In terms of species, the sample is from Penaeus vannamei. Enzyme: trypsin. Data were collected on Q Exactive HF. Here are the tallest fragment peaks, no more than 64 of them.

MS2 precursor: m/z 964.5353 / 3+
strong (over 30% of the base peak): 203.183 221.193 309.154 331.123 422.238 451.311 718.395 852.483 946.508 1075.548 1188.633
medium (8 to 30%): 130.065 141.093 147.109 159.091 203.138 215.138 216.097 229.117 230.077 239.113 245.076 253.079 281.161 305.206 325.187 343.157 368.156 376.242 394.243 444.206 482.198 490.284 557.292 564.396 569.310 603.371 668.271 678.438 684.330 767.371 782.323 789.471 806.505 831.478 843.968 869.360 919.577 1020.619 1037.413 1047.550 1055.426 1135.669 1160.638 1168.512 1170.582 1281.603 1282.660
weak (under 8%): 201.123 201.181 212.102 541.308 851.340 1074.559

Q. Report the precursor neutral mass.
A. 2890.584 Da. Working: subtract the proton mass 1.00728 from the m/z, then multiply by 3.

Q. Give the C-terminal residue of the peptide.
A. Lysine [K].

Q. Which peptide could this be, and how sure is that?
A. [+304.2054]-ANIDLDELPPNLFDTLQNIK[+304.2054] 99%

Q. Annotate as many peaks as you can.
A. 201.123 = int(ID-CO) | 212.102 = int(PN) | 215.138 = int(TL) | 229.117 = int(ID) | 245.076 = int(DE) | 309.154 = int(PPN) | 343.157 = int(NID) | 376.242 = b1 | 422.238 = int(LPPN) | 451.311 = y1 | 490.284 = b2 | 564.396 = y2 | 603.371 = b3 | 678.438 = y3 | 684.330 = int(PPNLFD) | 718.395 = b4 | 789.471 = y4-NH3 | 806.505 = y4 | 831.478 = b5 | 843.968 = y12-NH3++ | 852.483 = y12++ | 919.577 = y5 | 946.508 = b6 | 1020.619 = y6 | 1047.550 = a7 | 1075.548 = b7 | 1135.669 = y7 | 1160.638 = a8 | 1188.633 = b8

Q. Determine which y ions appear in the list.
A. y1, y2, y3, y4, y5, y6, y7 and y12.

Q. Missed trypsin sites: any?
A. It has none.

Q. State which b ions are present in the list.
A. b1, b2, b3, b4, b5, b6, b7 and b8.